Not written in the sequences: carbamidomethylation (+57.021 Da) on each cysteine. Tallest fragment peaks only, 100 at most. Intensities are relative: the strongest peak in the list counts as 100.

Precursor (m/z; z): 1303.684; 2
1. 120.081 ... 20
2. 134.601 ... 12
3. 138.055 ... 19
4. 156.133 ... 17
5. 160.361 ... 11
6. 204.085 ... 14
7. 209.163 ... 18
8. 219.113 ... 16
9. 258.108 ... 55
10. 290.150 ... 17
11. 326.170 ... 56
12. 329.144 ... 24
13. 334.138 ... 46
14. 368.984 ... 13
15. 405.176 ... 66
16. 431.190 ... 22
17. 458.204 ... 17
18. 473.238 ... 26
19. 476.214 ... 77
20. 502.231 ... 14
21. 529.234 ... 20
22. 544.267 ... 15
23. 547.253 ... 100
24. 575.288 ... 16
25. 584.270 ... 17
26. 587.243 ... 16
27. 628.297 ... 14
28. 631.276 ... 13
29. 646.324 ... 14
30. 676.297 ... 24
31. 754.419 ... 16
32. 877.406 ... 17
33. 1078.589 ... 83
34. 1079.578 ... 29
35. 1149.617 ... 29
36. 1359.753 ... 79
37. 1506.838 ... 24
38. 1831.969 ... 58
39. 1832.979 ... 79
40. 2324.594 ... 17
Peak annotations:
ion	m/z
y10	1078.59
y11 +A	1149.62
y13 +PI	1359.75
y14 +F	1506.84
y17 +PID	1831.97
b2 +AF	219.11
b3 +A	290.15
b4 +D	405.18
b5 +A	476.21
b6 +A	547.25
b7 +V	646.32
b5-H2O	458.20
b6-H2O	529.23
b7-H2O	628.30
internal ADA	258.11
internal VEP	326.17
internal ADAA	329.14
internal FAD	334.14
internal PIDF	473.24
imm F	120.08
y17+i	1832.98
Best candidate: AFADAAVEPIDFPIAPVYAASMVLK
Probability: 90%
PTMs: none
Formula: C123H188N26O34S
Theoretical neutral mass: 2605.3502 Da
Explained intensity: 74%
Backbone bonds with an ion: 11 of 24
Protein's organism: Homo sapiens
Precursor neutral mass: 2605.353 Da
Specificity: one end was not made by the enzyme
Residues the ladder does not order: A1-F2, P9-D11, P13-I14, P16-K25

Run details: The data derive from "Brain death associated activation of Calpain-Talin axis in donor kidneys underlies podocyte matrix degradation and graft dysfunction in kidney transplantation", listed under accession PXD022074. The origin of the sample is Homo sapiens. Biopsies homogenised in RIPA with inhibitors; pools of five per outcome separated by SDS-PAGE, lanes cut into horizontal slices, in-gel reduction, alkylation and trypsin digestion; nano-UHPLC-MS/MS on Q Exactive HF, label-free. Protease: trypsin. Note that the instrument was Q Exactive HF.